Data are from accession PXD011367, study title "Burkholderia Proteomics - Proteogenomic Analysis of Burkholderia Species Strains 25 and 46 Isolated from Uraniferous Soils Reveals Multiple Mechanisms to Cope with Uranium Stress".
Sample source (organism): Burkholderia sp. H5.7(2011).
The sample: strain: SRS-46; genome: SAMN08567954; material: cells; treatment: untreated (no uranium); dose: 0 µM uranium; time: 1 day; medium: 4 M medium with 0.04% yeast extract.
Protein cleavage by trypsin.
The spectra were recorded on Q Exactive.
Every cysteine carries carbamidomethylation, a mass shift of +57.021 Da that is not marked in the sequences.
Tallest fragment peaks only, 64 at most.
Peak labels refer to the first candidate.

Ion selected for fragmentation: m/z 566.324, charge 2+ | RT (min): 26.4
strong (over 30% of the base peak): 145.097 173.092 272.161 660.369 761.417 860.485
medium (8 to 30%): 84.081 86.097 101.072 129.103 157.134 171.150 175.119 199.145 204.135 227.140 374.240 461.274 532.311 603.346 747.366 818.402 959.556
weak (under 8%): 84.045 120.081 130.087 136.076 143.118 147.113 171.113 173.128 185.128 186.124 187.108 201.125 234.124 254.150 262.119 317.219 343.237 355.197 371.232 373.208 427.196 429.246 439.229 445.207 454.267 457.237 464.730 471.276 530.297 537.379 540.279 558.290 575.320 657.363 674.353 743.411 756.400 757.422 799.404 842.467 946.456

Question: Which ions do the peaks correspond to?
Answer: 173.09 b2 | 761.42 y9 | 272.16 b3 | 860.49 y10 | 660.37 y8 | 145.10 a2 | 86.10 L/I immonium | 171.15 internal VV-CO | 959.56 y11 | 204.14 y2 | 461.27 y5 | 532.31 y6 | 374.24 y4 | 129.10 y1-H2O | 84.08 K-NH3 immonium | 199.15 internal VV | 603.35 y7 | 371.23 b4 | 201.13 internal VT | 317.22 y3 | 743.41 y9-H2O | 147.11 y1 | 471.28 y11-H2O^2 | 143.12 internal AV-CO | 343.24 a4 | 186.12 y2-H2O | 171.11 internal AV | 842.47 y10-H2O | 130.09 y1-NH3 | 173.13 internal VT-CO | 187.11 y2-NH3 | 254.15 b3-H2O | 454.27 b5-H2O

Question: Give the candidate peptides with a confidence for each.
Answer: TAVVTGAASGIGK
Certainty: almost certain, 99%

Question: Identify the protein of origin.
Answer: 3-hydroxybutyrate dehydrogenase family protein (DM43_4264, A0AA89CHY2, Burkholderia cepacia), residues 9 to 21 (shared; other genes: 23).

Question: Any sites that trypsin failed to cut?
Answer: Missed cleavages: none.